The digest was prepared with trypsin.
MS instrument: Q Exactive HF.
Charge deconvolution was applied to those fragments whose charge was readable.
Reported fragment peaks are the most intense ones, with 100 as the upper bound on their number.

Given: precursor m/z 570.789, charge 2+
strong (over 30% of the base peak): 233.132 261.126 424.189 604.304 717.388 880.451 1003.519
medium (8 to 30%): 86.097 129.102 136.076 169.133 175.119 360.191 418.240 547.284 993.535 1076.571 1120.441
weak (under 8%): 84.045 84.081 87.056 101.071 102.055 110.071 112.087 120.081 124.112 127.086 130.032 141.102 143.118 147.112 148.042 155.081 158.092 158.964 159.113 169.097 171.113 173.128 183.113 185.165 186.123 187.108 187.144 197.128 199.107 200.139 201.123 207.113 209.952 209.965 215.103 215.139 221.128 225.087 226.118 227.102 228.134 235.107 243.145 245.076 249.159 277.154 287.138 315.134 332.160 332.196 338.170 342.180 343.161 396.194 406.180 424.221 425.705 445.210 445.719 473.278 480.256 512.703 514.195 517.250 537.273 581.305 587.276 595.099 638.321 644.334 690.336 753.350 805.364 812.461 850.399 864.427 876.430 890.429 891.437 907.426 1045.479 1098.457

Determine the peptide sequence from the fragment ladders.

At charge 2+, a precursor m/z of 570.789 gives a neutral mass of 1139.563 Da.

The y-ion series, read from the C-terminus, with a start of 19.018 (water plus a proton):
y1 175.119: +156.101 = R
y(n) 418.240: +243.121 = a mass that would fit D + K, or R + S
y(n) 547.284: +129.044 = E
y(n) 604.304: +57.020 = G
y(n) 717.388: +113.084 = L/I
y(n) 880.451: +163.063 = Y
y(n) 993.535: +113.084 = L/I
Gap from the last y ion to MH+: 147.04 = M(+15.99)

b series, read from the N-terminus, beginning at a proton (1.007):
b2 261.126: +260.119 = a mass that would fit L/I + M(+15.99), or P + Y
b3 424.189: +163.063 = Y
b4 537.273: +113.084 = L/I

Reading, N- to C-terminus: M[+15.9949]LYLGE[gap 243.121]R (unresolved stretches are given as masses). L stands for leucine or isoleucine, which have the same mass.

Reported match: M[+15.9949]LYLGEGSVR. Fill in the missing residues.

The gap of 243.121 is GSV, calculated 243.122.
The whole peptide comes to 1139.564 Da, against 1139.563 measured.

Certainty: confident, 99%
Assignments: Imm-E-H2O (84.045) | Imm-L/I (86.097) | Imm-E (102.055) | Imm-R-NH3 (112.087) | Imm-Y (136.076) | LG-CO internal (143.118) | y(1)-NH3 (158.092) | SV-CO internal (159.113) | SV-H2O internal (169.097) | LG internal (171.113) | y(1) (175.119) | SV internal (187.108) | b(2)-CH4SO (197.128) | a(2) (233.132) | LY-CO internal (249.159) | b(2) (261.126) | LY internal (277.154) | b(3)-CH4SO (360.191) | a(3) (396.194) | b(3)-H2O (406.180) | y(4) (418.240) | b(3) (424.189) | b(4)-CH4SO (473.278) | b(4) (537.273) | y(5) (547.284) | y(6)-NH3 (587.276) | y(6) (604.304) | y(7) (717.388) | y(8) (880.451) | y(9) (993.535)